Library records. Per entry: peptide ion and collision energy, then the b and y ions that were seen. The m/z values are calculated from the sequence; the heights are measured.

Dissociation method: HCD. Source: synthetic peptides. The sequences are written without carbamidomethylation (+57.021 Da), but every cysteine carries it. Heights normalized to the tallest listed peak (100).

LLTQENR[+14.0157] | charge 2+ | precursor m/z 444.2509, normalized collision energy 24
[189.135,1] y1,
[227.175,26] b2,
[280.643,2] y4 2+,
[303.178,5] y2,
[328.223,4] b3,
[331.167,22] y5 2+,
[387.709,5] y6 2+,
[432.220,14] y3,
[560.279,18] y4,
[661.326,100] y5,
[774.410,10] y6

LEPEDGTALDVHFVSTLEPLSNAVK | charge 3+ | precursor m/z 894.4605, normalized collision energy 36
[147.113,17] y1,
[243.134,37] b2,
[246.181,17] y2,
[317.218,11] y3,
[340.187,5] b3,
[364.719,3] y7 2+,
[431.261,16] y4,
[631.377,6] y6,
[728.430,100] y7,
[771.420,11] y14 2+,
[820.954,3] y15 2+,
[856.412,10] b16 2+,
[857.473,21] y8,
[935.009,1] y17 2+,
[970.557,15] y9,
[1049.563,4] y20 2+,
[1071.604,12] y10,
[1107.076,5] y21 2+,
[1158.636,39] y11,
[1171.597,3] y22 2+,
[1220.124,2] y23 2+,
[1257.705,26] y12,
[1404.773,20] y13,
[1541.832,8] y14,
[1640.901,1] y15,
[1711.817,7] b16,
[1755.928,2] y16

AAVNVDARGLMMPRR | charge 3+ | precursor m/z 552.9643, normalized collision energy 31
[143.081,28] b2,
[175.119,62] y1,
[214.640,6] y3 2+,
[242.150,15] b3,
[428.273,12] y3,
[544.302,61] y9 2+,
[601.816,30] y10 2+,
[651.350,29] y11 2+,
[708.372,100] y12 2+,
[757.906,67] y13 2+,
[793.424,18] y14 2+